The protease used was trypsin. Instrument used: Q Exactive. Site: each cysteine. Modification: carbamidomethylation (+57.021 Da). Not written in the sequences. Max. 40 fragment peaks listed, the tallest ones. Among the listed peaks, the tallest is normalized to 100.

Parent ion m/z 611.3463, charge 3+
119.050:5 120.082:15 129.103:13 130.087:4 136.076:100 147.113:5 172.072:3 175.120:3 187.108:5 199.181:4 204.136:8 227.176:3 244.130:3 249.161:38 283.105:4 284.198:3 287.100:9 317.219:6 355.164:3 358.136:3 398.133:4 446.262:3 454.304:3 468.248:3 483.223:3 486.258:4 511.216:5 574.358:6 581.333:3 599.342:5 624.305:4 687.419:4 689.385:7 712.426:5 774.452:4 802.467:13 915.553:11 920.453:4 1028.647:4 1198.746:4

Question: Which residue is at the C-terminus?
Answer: Lysine, i.e. K.

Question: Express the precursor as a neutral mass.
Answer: Neutral mass = 3 × (m/z − 1.00728) = 1831.017 Da.

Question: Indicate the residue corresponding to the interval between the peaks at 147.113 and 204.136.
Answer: Measured gap 57.023 versus residue mass 57.021: a match to glycine (G).

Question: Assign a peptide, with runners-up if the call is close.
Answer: YIDGNAGLLILDKELGK, probability 99%

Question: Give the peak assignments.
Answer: y1-H2O = 129.103; y1-NH3 = 130.087; immonium Y = 136.076; y1 = 147.113; int GN = 172.072; y2-NH3 = 187.108; int LL-CO = 199.181; y2 = 204.136; int LL = 227.176; int DK = 244.130; a2 = 249.161; int GLL = 284.198; int DGN = 287.100; y3 = 317.219; int DGNA = 358.136; y4 = 446.262; int LDKE = 486.258; y5 = 574.358; y6 = 689.385; y7 = 802.467; y8 = 915.553; y9 = 1028.647; y11 = 1198.746

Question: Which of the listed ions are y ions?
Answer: y1, y2, y3, y4, y5, y6, y7, y8, y9 and y11.

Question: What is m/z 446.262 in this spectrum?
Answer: The peak at m/z 446.262 is y4: the last 4 residues (ELGK), charge 1+.

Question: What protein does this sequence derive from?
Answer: Ferritin (HMPREF9195_01445, A0AA87NSR1, Treponema medium), residues 144 to 160.